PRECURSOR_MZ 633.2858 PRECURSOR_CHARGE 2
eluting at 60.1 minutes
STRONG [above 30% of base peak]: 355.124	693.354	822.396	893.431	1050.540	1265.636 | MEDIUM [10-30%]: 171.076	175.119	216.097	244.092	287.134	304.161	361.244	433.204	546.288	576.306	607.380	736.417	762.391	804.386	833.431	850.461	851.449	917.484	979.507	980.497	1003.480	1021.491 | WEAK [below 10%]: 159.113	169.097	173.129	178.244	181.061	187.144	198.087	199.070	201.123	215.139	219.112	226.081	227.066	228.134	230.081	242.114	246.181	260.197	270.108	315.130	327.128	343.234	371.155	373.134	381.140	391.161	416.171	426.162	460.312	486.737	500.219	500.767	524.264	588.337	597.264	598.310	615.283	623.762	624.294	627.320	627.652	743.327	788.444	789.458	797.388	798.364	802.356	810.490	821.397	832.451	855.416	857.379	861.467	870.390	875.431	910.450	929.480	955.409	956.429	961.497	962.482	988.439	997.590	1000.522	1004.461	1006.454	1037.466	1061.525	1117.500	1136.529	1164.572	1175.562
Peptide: EDQAEFLEER (prob. 0.99)
Mods: none
Formula: C53H80N14O22
Monoisotopic mass: 1264.5572 Da
Precursor error: -0.1 ppm
Intensity explained: 34%
Cleavages seen: 9 of 9
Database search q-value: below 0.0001
Precursor neutral mass: 1264.557 Da
Residues whose order the peaks leave open: none
Marked peaks:
* 175.119 = y1
* 227.066 = b2-H2O
* 287.134 = y2-NH3
* 304.161 = y2
* 315.130 = int DQA
* 355.124 = b3-H2O
* 373.134 = b3
* 416.171 = y3-NH3
* 426.162 = b4-H2O
* 433.204 = y3
* 546.288 = y4
* 693.354 = y5
* 804.386 = y6-H2O
* 822.396 = y6
* 875.431 = y7-H2O
* 893.431 = y7
* 1003.480 = y8-H2O
* 1004.461 = y8-NH3
* 1021.491 = y8
* 1136.529 = y9
Apparently also in the isolation window: TNAENEFVTIK (2+), giving b2 216.097, y2 260.197, y3 361.244, y4 460.312, y5 607.380, y6 736.417, y7 850.461, y8 979.507, y9 1050.540

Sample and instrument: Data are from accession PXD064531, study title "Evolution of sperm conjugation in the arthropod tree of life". Sample details: organism: Cuerna striata; material: spermatostyles (pooled from several males); extract: SDS-PAGE gel slice, in-gel tryptic digest; fraction: gel slice 2. The protein sample was treated with trypsin for digestion. Tandem mass spectra were obtained on Orbitrap Fusion Lumos.